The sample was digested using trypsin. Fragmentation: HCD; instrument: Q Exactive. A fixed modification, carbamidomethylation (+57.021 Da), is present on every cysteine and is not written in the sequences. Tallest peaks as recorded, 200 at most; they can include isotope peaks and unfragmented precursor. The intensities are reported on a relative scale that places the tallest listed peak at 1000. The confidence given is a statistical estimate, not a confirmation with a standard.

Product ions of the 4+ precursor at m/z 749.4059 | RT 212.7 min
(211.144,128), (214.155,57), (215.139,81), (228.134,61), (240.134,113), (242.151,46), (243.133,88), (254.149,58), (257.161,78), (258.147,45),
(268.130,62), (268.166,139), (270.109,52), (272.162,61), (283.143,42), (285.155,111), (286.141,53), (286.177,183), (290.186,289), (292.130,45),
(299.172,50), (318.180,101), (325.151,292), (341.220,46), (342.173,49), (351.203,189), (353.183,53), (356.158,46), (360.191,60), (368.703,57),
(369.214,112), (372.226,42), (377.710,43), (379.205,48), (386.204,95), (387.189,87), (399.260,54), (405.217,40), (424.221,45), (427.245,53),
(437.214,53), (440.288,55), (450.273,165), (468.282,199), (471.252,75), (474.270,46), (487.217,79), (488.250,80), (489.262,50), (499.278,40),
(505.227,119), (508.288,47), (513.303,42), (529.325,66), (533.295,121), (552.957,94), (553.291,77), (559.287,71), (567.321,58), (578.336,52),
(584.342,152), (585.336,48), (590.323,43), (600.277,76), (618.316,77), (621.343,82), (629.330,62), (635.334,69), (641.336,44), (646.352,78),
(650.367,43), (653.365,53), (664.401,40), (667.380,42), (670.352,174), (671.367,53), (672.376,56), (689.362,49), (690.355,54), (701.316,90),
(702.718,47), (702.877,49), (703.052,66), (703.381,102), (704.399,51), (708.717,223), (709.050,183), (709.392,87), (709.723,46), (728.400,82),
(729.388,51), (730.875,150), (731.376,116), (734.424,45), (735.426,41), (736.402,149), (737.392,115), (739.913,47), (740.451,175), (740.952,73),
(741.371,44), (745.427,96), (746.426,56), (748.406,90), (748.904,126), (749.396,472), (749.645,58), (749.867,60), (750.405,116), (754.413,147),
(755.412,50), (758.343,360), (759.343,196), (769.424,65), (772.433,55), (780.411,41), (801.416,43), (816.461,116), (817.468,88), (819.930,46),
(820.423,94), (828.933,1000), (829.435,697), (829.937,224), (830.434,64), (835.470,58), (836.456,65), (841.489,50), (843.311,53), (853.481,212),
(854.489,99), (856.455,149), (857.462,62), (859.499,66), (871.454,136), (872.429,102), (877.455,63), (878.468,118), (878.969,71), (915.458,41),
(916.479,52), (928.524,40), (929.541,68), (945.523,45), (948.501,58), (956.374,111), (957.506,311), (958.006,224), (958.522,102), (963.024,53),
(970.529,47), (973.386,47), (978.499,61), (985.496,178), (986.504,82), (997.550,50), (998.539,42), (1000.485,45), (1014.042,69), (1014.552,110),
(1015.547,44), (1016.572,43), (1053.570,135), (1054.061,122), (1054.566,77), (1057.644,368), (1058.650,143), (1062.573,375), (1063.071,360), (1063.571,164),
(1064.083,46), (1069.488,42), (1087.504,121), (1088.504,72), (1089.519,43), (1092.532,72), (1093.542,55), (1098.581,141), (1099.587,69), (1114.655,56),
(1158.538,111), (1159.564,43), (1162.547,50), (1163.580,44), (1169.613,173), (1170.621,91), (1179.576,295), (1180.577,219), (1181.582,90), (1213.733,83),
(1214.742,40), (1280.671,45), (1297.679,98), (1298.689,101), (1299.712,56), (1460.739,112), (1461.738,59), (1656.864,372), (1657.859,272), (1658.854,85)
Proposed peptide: TAIINASTVPIGTVPVYQALESVHGSIEK (0.90)
PTMs: none
Calculated monoisotopic mass: 2993.6074 Da
Error: -4.3 ppm
Matched intensity: 49%
Cleavages seen: 20 of 28
Measured neutral mass: 2993.594 Da
Order not shown by the fragments: T1-I3, T8-V9, G12-T13, G25-K29
Ions assigned: 211.144 -> int(PI) | 215.139 -> int(LE-CO) | 228.134 -> int(IN) | 243.133 -> int(LE) | 254.149 -> int(IGT-H2O) | 258.147 -> y2-H2O | 268.166 -> b3-H2O | 272.162 -> int(IGT) | 286.177 -> b3 | 292.130 -> int(YQ) | 299.172 -> int(INA) | 341.220 -> int(IIN) | 360.191 -> int(PVY) | 369.214 -> int(PIGT) | 386.204 -> int(INAS) | 387.189 -> int(GSIE) | 399.260 -> b4 | 468.282 -> int(PIGTV) | 488.250 -> int(PVYQ) | 513.303 -> b5 | 533.295 -> y5 | 552.957 -> y15^3 | 553.291 -> y15^3 iso1 | 559.287 -> int(PVYQA) | 567.321 -> b6-NH3 | 584.342 -> b6 | 653.365 -> b7-H2O | 670.352 -> y6 | 671.367 -> b7 | 672.376 -> int(PVYQAL) | 708.717 -> y20^3 | 709.050 -> y20^3 iso1 | 730.875 -> y13^2 | 731.376 -> y13^2 iso1 | 754.413 -> b8-H2O | 755.412 -> b8-H2O iso1 | 769.424 -> y7 | 780.411 -> y14^2 | 819.930 -> y15-H2O^2 | 820.423 -> y15-NH3^2 | 828.933 -> y15^2 | 829.435 -> y15^2 iso1 | 829.937 -> y15^2 iso2 | 830.434 -> y15^2 iso3 | 853.481 -> b9-H2O | 854.489 -> b9-H2O iso1 | 856.455 -> y8 | 857.462 -> y8 iso1 | 878.468 -> y16^2 | 878.969 -> y16^2 iso1 | 948.501 -> y18-H2O^2 | 957.506 -> y18^2 | 958.006 -> y18^2 iso1 | 985.496 -> y9 | 986.504 -> y9 iso1 | 1014.042 -> y19^2 | 1014.552 -> y19^2 iso1 | 1053.570 -> y20-H2O^2 | 1062.573 -> y20^2 | 1063.071 -> y20^2 iso1 | 1063.571 -> y20^2 iso2 | 1098.581 -> y10 | 1099.587 -> y10 iso1 | 1169.613 -> y11 | 1170.621 -> y11 iso1 | 1297.679 -> y12 | 1298.689 -> y25^2 | 1460.739 -> y13 | 1461.738 -> y13 iso1 | 1656.864 -> y15 | 1657.859 -> y15 iso1 | 1658.854 -> y15 iso2